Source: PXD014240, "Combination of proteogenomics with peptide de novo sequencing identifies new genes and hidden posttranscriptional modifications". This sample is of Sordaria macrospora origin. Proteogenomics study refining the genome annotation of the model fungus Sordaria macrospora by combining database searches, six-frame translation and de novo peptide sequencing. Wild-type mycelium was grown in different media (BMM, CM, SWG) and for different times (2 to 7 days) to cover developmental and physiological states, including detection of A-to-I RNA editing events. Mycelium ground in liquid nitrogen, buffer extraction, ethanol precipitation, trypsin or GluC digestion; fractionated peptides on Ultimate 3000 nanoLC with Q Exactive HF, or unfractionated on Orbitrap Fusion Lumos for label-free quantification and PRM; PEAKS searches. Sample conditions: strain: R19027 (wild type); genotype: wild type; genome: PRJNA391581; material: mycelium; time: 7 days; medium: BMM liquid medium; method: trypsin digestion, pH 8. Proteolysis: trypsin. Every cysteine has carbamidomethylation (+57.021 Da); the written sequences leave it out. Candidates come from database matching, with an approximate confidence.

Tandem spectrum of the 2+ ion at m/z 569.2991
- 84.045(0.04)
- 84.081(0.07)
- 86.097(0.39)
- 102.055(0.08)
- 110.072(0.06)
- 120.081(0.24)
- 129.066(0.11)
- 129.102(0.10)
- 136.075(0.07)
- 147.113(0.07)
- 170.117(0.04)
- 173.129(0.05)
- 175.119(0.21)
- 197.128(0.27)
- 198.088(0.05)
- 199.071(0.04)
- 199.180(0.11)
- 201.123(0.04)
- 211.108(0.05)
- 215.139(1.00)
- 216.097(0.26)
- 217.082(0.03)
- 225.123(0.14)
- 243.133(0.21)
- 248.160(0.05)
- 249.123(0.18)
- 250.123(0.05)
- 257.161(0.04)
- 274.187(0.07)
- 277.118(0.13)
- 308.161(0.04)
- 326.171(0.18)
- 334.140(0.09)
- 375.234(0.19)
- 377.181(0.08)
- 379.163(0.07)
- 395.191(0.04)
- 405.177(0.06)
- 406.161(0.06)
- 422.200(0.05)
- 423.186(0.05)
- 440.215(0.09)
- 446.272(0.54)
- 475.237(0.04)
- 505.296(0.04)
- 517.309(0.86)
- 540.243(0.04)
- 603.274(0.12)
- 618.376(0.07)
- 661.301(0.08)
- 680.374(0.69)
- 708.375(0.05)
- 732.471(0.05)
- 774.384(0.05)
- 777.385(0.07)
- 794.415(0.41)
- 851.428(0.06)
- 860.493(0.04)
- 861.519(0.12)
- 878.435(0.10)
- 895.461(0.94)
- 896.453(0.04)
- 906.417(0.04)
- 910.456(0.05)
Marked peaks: immonium E-18 84.045 | immonium L/I 86.097 | a1 102.055 | immonium Y 136.075 | internal-TV-28 173.129 | y1 175.119 | internal-TN-18 198.088 | internal-TV 201.123 | a2 215.139 | internal-TN 216.097 | b2-18 225.123 | b2 243.133 | y2-17 257.161 | y2 274.187 | b3-18 326.171 | y3 375.234 | internal-TNY 379.163 | b4-18 440.215 | y4 446.272 | y5 517.309 | b5-18 603.274 | y6 680.374 | y7-17 777.385 | y7 794.415 | y8-17 878.435 | y8 895.461
Peptide call: EITNYAATVR - 0.99
Mass error: +0.9 ppm
Backbone bonds with an ion: 8 of 9
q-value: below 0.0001
Order taken from the database: E1-I2